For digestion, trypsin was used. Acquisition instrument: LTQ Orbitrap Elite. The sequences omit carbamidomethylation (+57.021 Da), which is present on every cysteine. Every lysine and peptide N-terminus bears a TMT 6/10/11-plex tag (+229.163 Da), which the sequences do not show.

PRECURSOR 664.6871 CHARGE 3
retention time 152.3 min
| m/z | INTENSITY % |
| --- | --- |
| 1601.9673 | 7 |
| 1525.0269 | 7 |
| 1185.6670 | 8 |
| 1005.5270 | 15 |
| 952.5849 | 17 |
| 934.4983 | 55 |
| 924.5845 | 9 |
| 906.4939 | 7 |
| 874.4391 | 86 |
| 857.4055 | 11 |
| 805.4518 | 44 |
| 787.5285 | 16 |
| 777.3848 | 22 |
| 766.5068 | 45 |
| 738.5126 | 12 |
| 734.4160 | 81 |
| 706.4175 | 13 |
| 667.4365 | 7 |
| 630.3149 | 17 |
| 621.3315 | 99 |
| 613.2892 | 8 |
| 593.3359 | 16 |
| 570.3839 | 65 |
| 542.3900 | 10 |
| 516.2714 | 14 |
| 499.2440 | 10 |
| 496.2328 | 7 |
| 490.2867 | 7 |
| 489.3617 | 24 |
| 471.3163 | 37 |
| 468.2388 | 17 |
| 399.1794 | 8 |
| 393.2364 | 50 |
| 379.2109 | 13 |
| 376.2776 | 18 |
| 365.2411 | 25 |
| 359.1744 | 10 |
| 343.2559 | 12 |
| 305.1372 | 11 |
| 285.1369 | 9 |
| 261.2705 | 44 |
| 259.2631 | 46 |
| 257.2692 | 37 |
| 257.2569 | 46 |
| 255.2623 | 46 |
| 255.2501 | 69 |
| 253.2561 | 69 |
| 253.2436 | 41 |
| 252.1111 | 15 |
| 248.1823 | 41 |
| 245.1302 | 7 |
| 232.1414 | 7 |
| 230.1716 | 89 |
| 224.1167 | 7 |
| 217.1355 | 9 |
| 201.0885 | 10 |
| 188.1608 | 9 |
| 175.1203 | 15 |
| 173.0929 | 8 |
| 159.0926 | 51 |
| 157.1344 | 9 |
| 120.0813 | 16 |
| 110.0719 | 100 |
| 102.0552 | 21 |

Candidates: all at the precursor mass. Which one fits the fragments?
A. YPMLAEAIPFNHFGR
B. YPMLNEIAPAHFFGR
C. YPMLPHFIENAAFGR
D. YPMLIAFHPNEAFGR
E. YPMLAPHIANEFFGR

Result: A, YPMLAEAIPFNHFGR. Totals of matched b and y ions: 14 for A, 7 for B, 7 for C, 7 for D and 8 for E.

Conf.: 99%
Peak assignments:
| m/z | ion |
|---|---|
| 175.1203 | y1 |
| 232.1414 | y2 |
| 379.2109 | y3 |
| 516.2714 | y4 |
| 630.3149 | y5 |
| 777.3848 | y6 |
| 874.4391 | y7 |
| 393.2364 | b1 |
| 490.2867 | b2 |
| 621.3315 | b3 |
| 734.4160 | b4 |
| 805.4518 | b5 |
| 934.4983 | b6 |
| 1005.5270 | b7 |
| 499.2440 | y4-NH3 |
| 613.2892 | y5-NH3 |
| 857.4055 | y7-NH3 |
| 365.2411 | a1 |
| 593.3359 | a3 |
| 706.4175 | a4 |
| 173.0929 | int(AE-CO) |
| 201.0885 | int(AE) |
| 217.1355 | int(PF-CO) |
| 224.1167 | int(NH-CO) |
| 245.1302 | int(PF) |
| 252.1111 | int(NH) |
| 285.1369 | int(HF) |
| 359.1744 | int(PFN) |
| 399.1794 | int(FNH) |
| 496.2328 | int(PFNH) |
| 102.0552 | Imm-E |
| 110.0719 | Imm-H |
| 120.0813 | Imm-F |
| 230.1716 | cleaved tag |
Probably co-isolated: LQVPVWLHANIIK [z=3] - y1 376.2776, b2 471.3163, y2 489.3617, b3 570.3839, b4 667.4365, b5 766.5068, y5 787.5285, y6 924.5845, b6 952.5849